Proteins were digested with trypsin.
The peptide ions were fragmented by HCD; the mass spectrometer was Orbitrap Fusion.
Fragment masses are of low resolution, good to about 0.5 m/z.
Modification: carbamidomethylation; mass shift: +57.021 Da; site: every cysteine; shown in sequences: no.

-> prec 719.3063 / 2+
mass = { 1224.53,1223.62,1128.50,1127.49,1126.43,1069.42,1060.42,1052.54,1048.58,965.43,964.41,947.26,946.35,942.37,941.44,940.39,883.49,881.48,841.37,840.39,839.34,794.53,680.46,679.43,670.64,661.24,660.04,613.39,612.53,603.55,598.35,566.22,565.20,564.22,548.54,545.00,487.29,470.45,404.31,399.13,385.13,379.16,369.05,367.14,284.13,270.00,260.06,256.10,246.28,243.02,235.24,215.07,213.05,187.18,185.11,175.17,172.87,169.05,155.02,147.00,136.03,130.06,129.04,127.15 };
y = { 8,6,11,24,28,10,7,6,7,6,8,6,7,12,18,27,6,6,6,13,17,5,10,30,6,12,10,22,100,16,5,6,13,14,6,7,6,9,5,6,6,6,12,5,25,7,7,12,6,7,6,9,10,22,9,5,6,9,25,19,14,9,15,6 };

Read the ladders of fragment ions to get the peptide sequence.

Precursor m/z = 719.3063, charge = 2+, neutral mass = 1436.598 Da.

The y series goes from the C-terminus, and its starting value is water plus a proton (19.018):
y1 147.00: +127.98 = K/Q
y2 260.06: +113.06 = L/I
y4 404.31: +144.25 = a gap consistent with G + S
y5 564.22: +159.91 = C(+57.02)
y6 679.43: +115.21 = D
y7 839.34: +159.91 = C(+57.02)
y8 940.39: +101.05 = T
y9 1069.42: +129.03 = E
y10 1126.43: +57.01 = G
y11 1223.62: +97.19 = P
Mass difference, last y ion to MH+: 213.99 = a gap consistent with D + V, or L/I + T

b series | from N-terminus | start H+ (1.007):
b2 215.07: +214.06 = a gap consistent with D + V, or L/I + T
b4 369.05: +153.98 = a gap consistent with G + P

Partial sequence: <214.06>PGETCDC<144.25>L(K/Q). Leu and Ile weigh the same, so both are written L.

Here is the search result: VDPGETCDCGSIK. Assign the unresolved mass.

214.06: VD, 214.095 by calculation
144.25: GS, 144.053 by calculation
Total: 1436.591 Da calculated, 1436.598 Da from the precursor.

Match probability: 99%
Fragment assignments: 129.04 [y1-H2O+], 147.00 [y1+], 187.18 [a2+], 215.07 [b2+], 260.06 [y2+], 284.13 [a3+], 369.05 [b4+], 404.31 [y4+], 564.22 [y5+], 612.53 [y11++], 679.43 [y6+], 680.46 [y6+ 13C], 839.34 [y7+], 940.39 [y8+], 941.44 [y8+ 13C], 1069.42 [y9+], 1126.43 [y10+], 1127.49 [y10+ 13C], 1223.62 [y11+]